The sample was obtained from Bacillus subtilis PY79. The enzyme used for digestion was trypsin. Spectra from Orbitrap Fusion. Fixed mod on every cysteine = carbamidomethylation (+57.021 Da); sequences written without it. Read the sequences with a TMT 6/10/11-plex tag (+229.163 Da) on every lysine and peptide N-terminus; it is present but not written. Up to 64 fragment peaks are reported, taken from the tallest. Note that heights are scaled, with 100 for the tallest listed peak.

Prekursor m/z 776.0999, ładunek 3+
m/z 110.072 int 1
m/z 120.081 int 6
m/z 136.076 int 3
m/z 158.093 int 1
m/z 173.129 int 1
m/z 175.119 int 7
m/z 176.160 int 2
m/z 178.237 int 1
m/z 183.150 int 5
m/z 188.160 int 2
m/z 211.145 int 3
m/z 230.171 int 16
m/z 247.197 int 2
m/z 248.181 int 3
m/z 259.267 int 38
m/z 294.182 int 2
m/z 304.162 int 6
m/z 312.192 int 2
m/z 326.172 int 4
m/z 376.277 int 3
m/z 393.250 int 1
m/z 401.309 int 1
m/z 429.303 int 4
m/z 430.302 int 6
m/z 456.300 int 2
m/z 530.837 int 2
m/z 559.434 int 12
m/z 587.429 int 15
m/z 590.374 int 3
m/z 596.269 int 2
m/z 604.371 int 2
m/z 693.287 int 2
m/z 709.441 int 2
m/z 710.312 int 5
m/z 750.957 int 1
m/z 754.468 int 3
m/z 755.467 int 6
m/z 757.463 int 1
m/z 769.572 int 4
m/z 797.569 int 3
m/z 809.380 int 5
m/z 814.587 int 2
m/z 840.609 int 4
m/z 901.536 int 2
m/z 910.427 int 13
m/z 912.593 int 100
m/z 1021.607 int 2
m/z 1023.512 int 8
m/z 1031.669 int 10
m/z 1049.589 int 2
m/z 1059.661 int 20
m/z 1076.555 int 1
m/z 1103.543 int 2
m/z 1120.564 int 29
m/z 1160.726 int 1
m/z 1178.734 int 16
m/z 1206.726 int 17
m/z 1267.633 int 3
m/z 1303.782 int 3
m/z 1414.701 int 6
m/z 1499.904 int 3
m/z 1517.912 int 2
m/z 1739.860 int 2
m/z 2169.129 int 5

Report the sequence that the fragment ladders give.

For precursor m/z 776.0999 and charge 3+: neutral mass 2325.278 Da.

y ladder from the C-terminus, baseline water + proton = 19.018:
y1 175.119: +156.101 = R
y2 304.162: +129.043 = E
y4 596.269: +292.107 = a gap that could be E + Y
y5 710.312: +114.043 = N
y6 809.380: +99.068 = V
y7 910.427: +101.047 = T
y8 1023.512: +113.085 = L/I
y9 1120.564: +97.052 = P
y10 1267.633: +147.069 = F
y11 1414.701: +147.068 = F
y? 1739.860: +325.159 = residues not identified by this step
From: last y ion; to: whole peptide (MH+); difference: 586.43 = K(+229.16) with the terminal +229.16

Reading from the N-terminal end, the b series starts at a proton (1.007):
b1 587.429: +586.422 = K(+229.16) with the terminal +229.16
b3 797.569: +210.140 = a gap that could be L/I + P
b4 912.593: +115.024 = D
b5 1059.661: +147.068 = F
b6 1206.726: +147.065 = F
b7 1303.782: +97.056 = P
b9 1517.912: +214.130 = a gap that could be L/I + T

These steps get as far as K{210.140}DFFPLTVN{292.107}ER, leaving the gaps open. Leu and Ile weigh the same, so both are written L.

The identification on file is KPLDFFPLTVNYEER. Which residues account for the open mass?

The gap of 210.140 is PL, calculated 210.137.
The gap of 292.107 is YE, calculated 292.106.
Total: 2325.277 Da calculated, 2325.278 Da from the precursor.

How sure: high, 99%
Interpreted peaks: b4 (912.593), y9 (1120.564), b5 (1059.661), b6 (1206.726), a6 (1178.734), whole tag (230.171), b1 (587.429), y7 (910.427), a1 (559.434), a5 (1031.669), y8 (1023.512), y1 (175.119), imm F (120.081), y11 (1414.701), y2 (304.162), internal PL-CO (183.150), y6 (809.380), y5 (710.312), a3 (769.572), internal PLD (326.172), b7 (1303.782), y10 (1267.633), b9-H2O (1499.904), internal PL (211.145), b3 (797.569), imm Y (136.076), y5-NH3 (693.287), internal PLT (312.192), y14 (1739.860), internal PLT-H2O (294.182), b9 (1517.912), y4 (596.269), y9-NH3 (1103.543), y1-NH3 (158.093)